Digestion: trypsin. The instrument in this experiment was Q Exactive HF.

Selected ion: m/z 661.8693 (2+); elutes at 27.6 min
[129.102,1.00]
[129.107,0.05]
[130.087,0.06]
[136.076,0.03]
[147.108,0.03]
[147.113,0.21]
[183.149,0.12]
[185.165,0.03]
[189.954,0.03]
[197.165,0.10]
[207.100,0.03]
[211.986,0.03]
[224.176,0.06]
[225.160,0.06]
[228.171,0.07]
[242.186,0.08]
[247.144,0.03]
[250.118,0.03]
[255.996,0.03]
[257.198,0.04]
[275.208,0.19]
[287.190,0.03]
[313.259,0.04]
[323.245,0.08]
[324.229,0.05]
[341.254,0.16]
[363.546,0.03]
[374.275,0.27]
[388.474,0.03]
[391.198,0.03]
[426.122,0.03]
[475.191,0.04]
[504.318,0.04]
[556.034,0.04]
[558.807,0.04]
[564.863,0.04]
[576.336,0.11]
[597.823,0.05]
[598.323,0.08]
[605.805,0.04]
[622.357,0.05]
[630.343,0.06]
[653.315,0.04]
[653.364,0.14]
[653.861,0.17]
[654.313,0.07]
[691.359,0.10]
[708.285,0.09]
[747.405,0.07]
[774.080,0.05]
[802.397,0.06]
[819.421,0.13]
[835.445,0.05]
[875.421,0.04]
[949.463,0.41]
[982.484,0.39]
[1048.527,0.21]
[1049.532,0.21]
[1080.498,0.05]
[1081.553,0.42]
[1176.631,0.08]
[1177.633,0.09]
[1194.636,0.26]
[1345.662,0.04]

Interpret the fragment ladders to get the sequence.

The precursor, m/z 661.8693 with charge state 2+, has neutral mass 1321.724 Da.

y series, reading in from the C-terminus, initial value water plus a proton (19.018):
y1 147.113: +128.095 = K
y2 275.208: +128.095 = K
y3 374.275: +99.067 = V
y5 576.336: +202.061 = tentatively A + M, or D + S, order unknown
y6 691.359: +115.023 = D
y7 819.421: +128.062 = Q
y8 982.484: +163.063 = Y
y9 1081.553: +99.069 = V
y10 1194.636: +113.083 = L/I
MH+ - last y ion: 128.10 = K

b series | from N-terminus | start H+ (1.007):
b2 242.186: +241.179 = tentatively K + L/I, order unknown
b3 341.254: +99.068 = V
b4 504.318: +163.064 = Y
b6 747.405: +243.087 = tentatively D + Q, or E + N, or G + W, order unknown
b8 949.463: +202.058 = tentatively A + M, or D + S, order unknown
b9 1048.527: +99.064 = V
b10 1176.631: +128.104 = K
Step from the last b ion to MH+ less water: 128.09 = K

Reading, N- to C-terminus: KLVYQD<202.058>VKK (unresolved stretches are given as masses). Mass does not tell L from I, so L stands for either.

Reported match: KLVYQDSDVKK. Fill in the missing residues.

202.058 Da is SD, whose residues add up to 202.059.
Its calculated mass is 1321.724 Da, and the precursor gives 1321.724.

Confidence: 99%
Peak labels: y1-H2O 129.102, y1-NH3 130.087, immonium Y 136.076, y1 147.113, b2-H2O 224.176, b2-NH3 225.160, internal VK 228.171, b2 242.186, y2-H2O 257.198, y2 275.208, a3 313.259, b3-H2O 323.245, b3-NH3 324.229, b3 341.254, y3 374.275, internal VYQ 391.198, b4 504.318, y5 576.336, y10 2+ 597.823, y10 2+ isotope 598.323, y6 691.359, b6 747.405, y7-NH3 802.397, y7 819.421, b8 949.463, y8 982.484, b9 1048.527, b9 isotope 1049.532, y9 1081.553, b10 1176.631, b10 isotope 1177.633, y10 1194.636